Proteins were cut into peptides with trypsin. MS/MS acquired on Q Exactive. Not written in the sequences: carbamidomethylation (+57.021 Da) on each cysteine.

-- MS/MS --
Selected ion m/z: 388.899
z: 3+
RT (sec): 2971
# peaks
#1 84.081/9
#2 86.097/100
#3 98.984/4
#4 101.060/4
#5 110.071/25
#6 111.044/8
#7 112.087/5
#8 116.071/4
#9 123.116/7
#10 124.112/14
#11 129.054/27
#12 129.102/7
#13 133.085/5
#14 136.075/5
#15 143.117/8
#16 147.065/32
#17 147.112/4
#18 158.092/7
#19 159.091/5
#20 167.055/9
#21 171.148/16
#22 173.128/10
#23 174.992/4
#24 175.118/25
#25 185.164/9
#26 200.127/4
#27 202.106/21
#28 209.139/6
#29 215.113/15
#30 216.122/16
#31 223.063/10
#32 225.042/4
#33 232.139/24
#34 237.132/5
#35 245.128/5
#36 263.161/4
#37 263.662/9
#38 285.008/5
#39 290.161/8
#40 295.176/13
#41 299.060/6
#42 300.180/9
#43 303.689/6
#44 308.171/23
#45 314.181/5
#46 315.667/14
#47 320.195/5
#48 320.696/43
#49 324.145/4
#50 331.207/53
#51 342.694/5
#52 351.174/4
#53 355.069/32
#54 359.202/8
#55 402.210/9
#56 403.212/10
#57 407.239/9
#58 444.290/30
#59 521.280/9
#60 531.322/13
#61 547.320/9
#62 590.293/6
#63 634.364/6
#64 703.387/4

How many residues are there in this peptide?
11 residues in total.

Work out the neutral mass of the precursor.
In daltons, 1163.675, from (m/z − 1.00728) × 3.

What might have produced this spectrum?
1. GLHVNLSIVGR - 0.99

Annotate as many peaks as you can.
86.097: imm(L/I)
331.207: y3
444.290: y4
175.118: y1
110.071: imm(H)
232.139: y2
308.171: b3
215.113: y2-NH3
531.322: y5
521.280: b5
407.239: b4
143.117: a2
290.161: b3-H2O
158.092: y1-NH3
634.364: b6
209.139: int HV-CO
314.181: y3-NH3
112.087: imm(R-NH3)
237.132: int HV
703.387: b7-H2O
351.174: int HVN

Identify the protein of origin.
ATP synthase gamma chain (atpG, A0A0K2G6Y5), residues 110 to 120.

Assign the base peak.
The ion observed at m/z 86.097 is imm(L/I). It represents the immonium ion of leucine or isoleucine.